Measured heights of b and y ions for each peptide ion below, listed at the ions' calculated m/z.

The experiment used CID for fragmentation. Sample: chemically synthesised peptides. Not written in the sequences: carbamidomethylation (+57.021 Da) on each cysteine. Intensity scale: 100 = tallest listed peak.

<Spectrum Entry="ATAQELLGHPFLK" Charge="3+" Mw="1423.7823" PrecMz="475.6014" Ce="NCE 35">
<mz>147.113 173.092 204.136 244.129 260.197 321.192 349.703 372.188 406.245 407.265 461.243 501.230 504.318 509.769 527.308 583.304 591.338 614.314 626.856 639.846 641.377 677.380 698.398 727.398 784.420 811.482 1053.609</mz>
<rel_int>1.7 6.0 0.2 0.3 2.5 0.9 4.4 1.4 4.9 0.6 4.3 1.0 2.6 0.1 4.0 4.1 13.1 1.5 100.0 2.0 0.9 8.8 1.5 0.6 0.2 0.4 0.2</rel_int>
<assignment>"y1+" "b2+" "y3++" "b3+" "y2+" "y5++" "y6++" "b4+" "y7++" "y3+" "b9++" "b5+" "y4+" "b10++" "y9++" "b11++" "y10++" "b6+" "y11++" "b12++" "y5+" "y12++" "y6+" "b7+" "b8+" "y7+" "y9+"</assignment>
</Spectrum>

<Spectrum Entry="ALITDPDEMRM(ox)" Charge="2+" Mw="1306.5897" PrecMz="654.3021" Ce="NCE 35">
<mz>185.128 298.213 322.154 349.136 397.662 399.260 453.195 455.176 505.700 514.287 562.242 571.779 582.237 611.340 618.784 697.264 726.367 794.317 855.409 909.344 986.450 1010.392 1123.476 1142.551 1236.560</mz>
<rel_int>1.1 14.8 4.3 0.1 5.1 12.4 6.9 3.9 5.5 30.3 65.8 2.9 4.0 0.8 2.1 2.5 1.1 100.0 3.7 37.0 3.2 50.6 8.5 4.3 0.1</rel_int>
<assignment>"b2+" "b3+" "y2+" "y5++" "y6++" "b4+" "y3+" "y7++" "y8++" "b5+" "y9++" "b10++" "y4+" "b6+" "y10++" "y5+" "b7+" "y6+" "b8+" "y7+" "b9+" "y8+" "y9+" "b10+" "y10+"</assignment>
</Spectrum>

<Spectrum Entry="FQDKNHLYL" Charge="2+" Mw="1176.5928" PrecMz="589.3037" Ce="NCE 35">
<mz>260.132 273.158 276.134 295.165 317.153 330.179 385.683 391.161 394.227 408.249 442.225 451.740 515.769 519.256 523.756 545.308 633.299 659.351 770.358 787.446 883.442 902.473 1030.532 1046.505</mz>
<rel_int>0.8 0.3 20.9 31.2 0.1 0.5 5.2 6.8 0.2 2.4 41.9 1.7 6.9 1.4 100.0 4.4 2.5 2.5 18.5 6.8 52.1 24.4 0.3 0.7</rel_int>
<assignment>"b4++" "y4++" "b2+" "y2+" "b5++" "y5++" "b6++" "b3+" "y6++" "y3+" "b7++" "y7++" "y8++" "b4+" "b8++" "y4+" "b5+" "y5+" "b6+" "y6+" "b7+" "y7+" "y8+" "b8+"</assignment>
</Spectrum>

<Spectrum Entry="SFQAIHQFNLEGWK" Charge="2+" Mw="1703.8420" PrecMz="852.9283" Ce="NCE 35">
<mz>333.192 363.166 390.214 434.203 447.229 480.240 511.259 519.256 537.262 547.287 579.788 593.804 632.340 636.330 658.325 671.849 684.346 686.836 735.878 746.383 779.875 809.412 812.405 893.452 959.473 1021.510 1073.516 1158.569 1186.600 1271.653 1315.643 1342.690 1372.664 1470.749 1558.744</mz>
<rel_int>2.6 8.2 15.6 24.9 0.1 0.1 0.9 11.0 0.8 7.6 8.6 0.9 7.0 3.4 1.1 10.2 18.8 1.3 9.0 13.5 1.8 3.8 18.6 28.3 10.6 34.3 7.6 100.0 10.7 17.1 21.1 11.1 8.4 1.0 6.0</rel_int>
<assignment>"y2+" "b3+" "y3+" "b4+" "y7++" "b8++" "y8++" "y4+" "b9++" "b5+" "y9++" "b10++" "y5+" "y10++" "b11++" "y11++" "b6+" "b12++" "y12++" "y6+" "b13++" "y13++" "b7+" "y7+" "b8+" "y8+" "b9+" "y9+" "b10+" "y10+" "b11+" "y11+" "b12+" "y12+" "b13+"</assignment>
</Spectrum>

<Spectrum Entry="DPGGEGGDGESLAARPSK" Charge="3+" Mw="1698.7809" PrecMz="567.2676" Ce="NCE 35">
<mz>213.087 234.145 244.153 270.108 279.672 315.190 327.130 331.198 371.732 415.248 456.173 479.769 487.299 508.280 513.194 558.336 570.215 594.304 622.815 629.373 685.242 685.303 687.336 715.847 733.829 742.264 742.457 744.358 777.345 829.489 871.306 958.338 958.532 1015.553 1071.422 1130.580 1142.460 1369.598</mz>
<rel_int>6.1 0.2 0.7 5.4 0.3 1.2 6.2 3.2 0.9 5.1 16.1 1.6 1.8 6.3 3.3 15.6 0.1 10.5 81.2 8.7 7.0 7.0 34.8 53.1 0.8 2.4 2.4 100.0 0.9 1.5 2.0 2.8 2.8 1.1 0.8 0.1 0.1 0.1</rel_int>
<assignment>"b2+" "y2+" "y4++" "b3+" "y5++" "y6++" "b4+" "y3+" "y7++" "y8++" "b5+" "y9++" "y4+" "y10++" "b6+" "y5+" "b7+" "y12++" "y13++" "y6+" "b8+" "b15++" "y14++" "y15++" "b16++" "b9+" "y7+" "y16++" "b17++" "y8+" "b10+" "b11+" "y9+" "y10+" "b12+" "y11+" "b13+" "b15+"</assignment>
</Spectrum>

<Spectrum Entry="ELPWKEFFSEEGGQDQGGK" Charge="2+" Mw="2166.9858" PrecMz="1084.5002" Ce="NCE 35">
<mz>340.187 389.214 438.196 504.241 526.266 546.234 632.300 647.311 654.361 689.321 693.302 740.343 746.343 757.823 783.404 821.871 832.883 875.385 914.910 930.472 963.437 982.937 1004.428 1011.447 1077.540 1091.460 1164.572 1238.528 1293.615 1385.597 1422.658 1479.679 1514.639 1536.701 1642.734 1664.759 1779.786 1828.814 1907.845 1925.866 1964.866</mz>
<rel_int>0.2 7.3 0.1 3.6 0.9 0.2 0.9 0.3 1.2 4.8 0.4 0.2 16.7 0.4 1.9 8.7 0.4 10.6 1.5 4.6 100.0 0.7 6.9 2.2 2.0 9.8 1.6 17.4 3.8 17.2 6.6 1.1 18.4 0.7 3.7 1.7 7.3 1.1 1.5 0.9 0.4</rel_int>
<assignment>"b3+" "y4+" "y9++" "y5+" "b4+" "y11++" "y6+" "b10++" "b5+" "y7+" "y13++" "b12++" "y8+" "y14++" "b6+" "y15++" "b14++" "y9+" "y16++" "b7+" "y17++" "b17++" "y10+" "b18++" "b8+" "y11+" "b9+" "y12+" "b10+" "y13+" "b11+" "b12+" "y14+" "b13+" "y15+" "b14+" "b15+" "y16+" "b16+" "y17+" "b17+"</assignment>
</Spectrum>

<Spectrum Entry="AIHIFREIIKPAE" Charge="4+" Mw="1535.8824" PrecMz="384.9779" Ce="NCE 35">
<mz>148.060 161.597 185.128 218.139 219.098 246.818 279.168 289.833 316.150 319.191 322.187 327.527 365.222 368.213 369.724 400.232 405.908 434.245 440.271 444.245 451.594 463.950 478.282 489.289 490.787 547.329 551.816 557.329 582.340 608.358 611.377 670.413 676.888 738.441 799.456 867.484 955.557 980.568 1093.652</mz>
<rel_int>3.4 0.5 2.3 0.5 0.8 0.3 1.9 2.4 5.6 1.6 6.2 3.0 1.6 2.5 9.4 4.8 7.0 9.8 6.3 15.7 35.0 100.0 3.3 81.4 30.6 10.4 5.6 2.1 0.2 6.5 0.9 0.3 0.3 0.1 0.1 2.0 0.1 0.5 0.1</rel_int>
<assignment>"y1+" "b3++" "b2+" "b4++" "y2+" "b6+++" "y5++" "b7+++" "y3+" "y8+++" "b3+" "b8+++" "b9+++" "y9+++" "b6++" "y7++" "y10+++" "b7++" "b11+++" "y4+" "y11+++" "b12+++" "y8++" "y12+++" "b8++" "b9++" "y9++" "y5+" "b5+" "y10++" "b10++" "y6+" "y11++" "b6+" "y7+" "b7+" "y8+" "b8+" "b9+"</assignment>
</Spectrum>

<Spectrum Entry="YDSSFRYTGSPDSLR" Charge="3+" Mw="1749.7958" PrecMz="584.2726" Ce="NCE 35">
<mz>175.119 188.121 279.098 288.203 294.161 337.677 366.130 366.188 375.235 378.669 416.712 453.162 460.201 490.262 498.243 510.725 539.235 576.294 587.315 600.230 631.278 649.828 674.347 688.791 693.344 731.368 732.307 736.860 756.331 788.849 794.374 832.416 919.394 995.479 1020.442 1077.464 1164.496</mz>
<rel_int>0.4 0.4 16.7 0.2 13.8 2.6 3.8 3.8 7.7 0.9 0.9 1.0 1.0 3.2 1.1 8.9 2.5 4.6 3.7 0.6 1.3 8.8 3.8 1.4 7.8 12.2 5.1 100.0 1.2 0.6 8.0 1.8 0.7 0.5 1.2 0.8 3.7</rel_int>
<assignment>"y1+" "y3++" "b2+" "y2+" "y5++" "y6++" "b3+" "y7++" "y3+" "b6++" "y8++" "b4+" "b7++" "y4+" "y9++" "b8++" "b9++" "y10++" "y5+" "b5+" "b11++" "y11++" "y6+" "b12++" "y12++" "y7+" "b13++" "y13++" "b6+" "b14++" "y14++" "y8+" "b7+" "y9+" "b8+" "b9+" "b10+"</assignment>
</Spectrum>

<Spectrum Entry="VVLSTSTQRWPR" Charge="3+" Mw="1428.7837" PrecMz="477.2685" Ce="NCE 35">
<mz>175.119 199.144 272.172 312.228 371.709 399.260 422.233 458.251 465.749 500.308 516.273 559.789 579.817 587.340 614.352 616.331 628.343 665.865 688.388 742.411 843.458</mz>
<rel_int>0.3 7.7 0.4 1.6 0.2 1.8 0.3 0.5 7.6 0.4 6.5 15.3 0.2 0.4 0.9 100.0 1.3 4.2 0.2 1.0 0.1</rel_int>
<assignment>"y1+" "b2+" "y2+" "b3+" "y5++" "b4+" "y6++" "y3+" "y7++" "b5+" "y8++" "y9++" "b10++" "b6+" "y4+" "y10++" "b11++" "y11++" "b7+" "y5+" "y6+"</assignment>
</Spectrum>

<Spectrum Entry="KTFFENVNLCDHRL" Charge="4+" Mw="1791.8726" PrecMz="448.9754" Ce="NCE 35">
<mz>132.102 180.768 189.113 213.135 230.150 234.111 262.647 270.648 271.806 288.203 309.820 327.168 342.843 350.663 377.218 380.857 384.190 407.205 423.872 425.262 433.724 464.227 472.894 490.745 502.566 513.761 524.287 540.289 547.287 555.600 570.783 627.303 635.304 653.329 700.320 708.838 753.346 767.372 782.372 813.404 831.396 866.441 927.447 980.484</mz>
<rel_int>5.5 1.0 0.4 1.7 7.5 0.3 4.6 2.2 1.0 1.2 3.6 27.8 13.7 5.9 16.5 16.5 20.4 60.3 9.4 8.4 34.4 100.0 13.5 1.6 2.6 29.2 27.1 2.7 1.3 18.9 57.4 24.0 8.6 9.5 2.6 1.3 0.2 19.3 0.3 0.1 0.1 1.0 0.1 0.1</rel_int>
<assignment>"y1+" "y4+++" "b3++" "y3++" "b2+" "y5+++" "b4++" "y4++" "y6+++" "y2+" "y7+++" "b5++" "y8+++" "y5++" "b3+" "y9+++" "b6++" "y6++" "y10+++" "y3+" "b7++" "y7++" "y11+++" "b8++" "b12+++" "y8++" "b4+" "y4+" "b9++" "y13+++" "y9++" "b10++" "y10++" "b5+" "y5+" "y11++" "b12++" "b6+" "y12++" "y6+" "b13++" "b7+" "y7+" "b8+"</assignment>
</Spectrum>

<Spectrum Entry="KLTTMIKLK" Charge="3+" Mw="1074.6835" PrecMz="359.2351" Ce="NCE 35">
<mz>147.113 172.121 194.650 242.186 251.192 260.197 288.165 316.712 343.234 344.707 367.236 388.292 408.754 417.760 444.282 465.296 474.302 501.376 575.322 632.416 688.406 733.464 816.501 834.512</mz>
<rel_int>35.7 1.0 1.2 10.6 18.7 12.8 1.2 12.0 11.7 8.9 4.5 35.6 9.0 31.2 26.9 25.8 100.0 49.2 23.2 7.4 5.1 7.4 0.7 0.4</rel_int>
<assignment>"y1+" "b3++" "y3++" "b2+" "y4++" "y2+" "b5++" "y5++" "b3+" "b6++" "y6++" "y3+" "b7++" "y7++" "b4+" "b8++" "y8++" "y4+" "b5+" "y5+" "b6+" "y6+" "b7+" "y7+"</assignment>
</Spectrum>

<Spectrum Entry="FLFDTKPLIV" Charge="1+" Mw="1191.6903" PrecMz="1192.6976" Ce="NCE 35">
<mz>344.254 408.228 441.307 523.255 569.402 624.303 670.450 752.398 785.477 849.451 932.545 962.535 1045.629 1075.619</mz>
<rel_int>0.9 2.1 6.9 8.4 5.0 33.6 15.2 21.7 1.8 3.4 3.5 14.9 0.2 100.0</rel_int>
<assignment>"y3+" "b3+" "y4+" "b4+" "y5+" "b5+" "y6+" "b6+" "y7+" "b7+" "y8+" "b8+" "y9+" "b9+"</assignment>
</Spectrum>

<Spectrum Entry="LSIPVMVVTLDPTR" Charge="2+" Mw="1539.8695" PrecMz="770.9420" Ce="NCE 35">
<mz>276.167 314.207 373.219 401.227 411.260 488.246 510.329 516.281 565.816 601.330 614.342 641.369 670.884 702.378 714.400 740.438 801.446 839.506 900.515 940.554 1031.555 1053.638 1130.624 1168.665 1227.677 1265.717 1340.761 1366.765 1427.793</mz>
<rel_int>1.0 1.4 27.3 0.6 1.2 43.0 6.6 1.0 0.9 17.8 100.0 3.8 28.1 34.7 3.2 9.8 39.8 3.3 17.9 3.1 14.1 4.1 3.4 9.5 54.7 0.5 1.1 1.3 0.2</rel_int>
<assignment>"y2+" "b3+" "y3+" "y7++" "b4+" "y4+" "b5+" "y9++" "y10++" "y5+" "y11++" "b6+" "y12++" "y6+" "y13++" "b7+" "y7+" "b8+" "y8+" "b9+" "y9+" "b10+" "y10+" "b11+" "y11+" "b12+" "y12+" "b13+" "y13+"</assignment>
</Spectrum>

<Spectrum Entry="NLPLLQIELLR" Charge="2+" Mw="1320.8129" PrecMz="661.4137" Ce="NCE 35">
<mz>228.134 288.203 322.211 325.187 401.287 438.271 442.782 499.324 530.330 547.850 551.355 604.392 643.414 679.414 771.472 792.498 884.556 921.540 997.640 1034.625 1094.693 1147.708</mz>
<rel_int>3.0 1.4 0.1 0.9 3.2 0.7 0.1 0.1 3.4 100.0 2.5 1.0 3.8 1.1 5.1 2.0 3.5 2.0 0.9 1.3 25.7 1.5</rel_int>
<assignment>"b2+" "y2+" "y5++" "b3+" "y3+" "b4+" "y7++" "y8++" "y4+" "y9++" "b5+" "y10++" "y5+" "b6+" "y6+" "b7+" "y7+" "b8+" "y8+" "b9+" "y9+" "b10+"</assignment>
</Spectrum>